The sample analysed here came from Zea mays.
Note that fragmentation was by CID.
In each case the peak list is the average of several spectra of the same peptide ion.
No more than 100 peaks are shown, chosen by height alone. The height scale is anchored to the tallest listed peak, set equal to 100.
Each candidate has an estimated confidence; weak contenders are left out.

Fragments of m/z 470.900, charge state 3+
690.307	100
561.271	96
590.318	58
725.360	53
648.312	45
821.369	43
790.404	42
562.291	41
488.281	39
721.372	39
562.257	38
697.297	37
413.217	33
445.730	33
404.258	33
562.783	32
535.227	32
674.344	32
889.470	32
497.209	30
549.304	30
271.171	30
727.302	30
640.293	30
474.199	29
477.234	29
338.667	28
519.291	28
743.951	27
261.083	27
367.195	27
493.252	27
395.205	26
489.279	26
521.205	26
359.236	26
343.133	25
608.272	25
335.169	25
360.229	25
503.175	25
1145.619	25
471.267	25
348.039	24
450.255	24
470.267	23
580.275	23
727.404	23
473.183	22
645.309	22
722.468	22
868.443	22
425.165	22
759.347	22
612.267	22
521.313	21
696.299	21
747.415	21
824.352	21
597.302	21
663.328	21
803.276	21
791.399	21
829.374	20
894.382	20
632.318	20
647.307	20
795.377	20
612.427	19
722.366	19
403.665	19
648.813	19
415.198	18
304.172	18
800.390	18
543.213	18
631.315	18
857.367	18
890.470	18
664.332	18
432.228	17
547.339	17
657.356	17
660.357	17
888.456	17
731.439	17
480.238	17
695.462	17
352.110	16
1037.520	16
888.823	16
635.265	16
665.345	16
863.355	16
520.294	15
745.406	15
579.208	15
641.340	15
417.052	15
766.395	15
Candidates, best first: {"RFQEEMAALMGK": 0.99}
Molecular formula: C60H99N17O18S2 | Bonds covered: 7 of 11 | Residues whose order the peaks leave open: R1-F2, A8-L9, M10-K12
Annotated peaks: 335.169 -> y3; 519.291 -> y5; 590.318 -> y6; 721.372 -> y7; 304.172 -> b2; 432.228 -> b3; 561.271 -> b4; 690.307 -> b5; 821.369 -> b6; 415.198 -> b3-17; 520.294 -> y5 isotope; 722.366 -> y7 isotope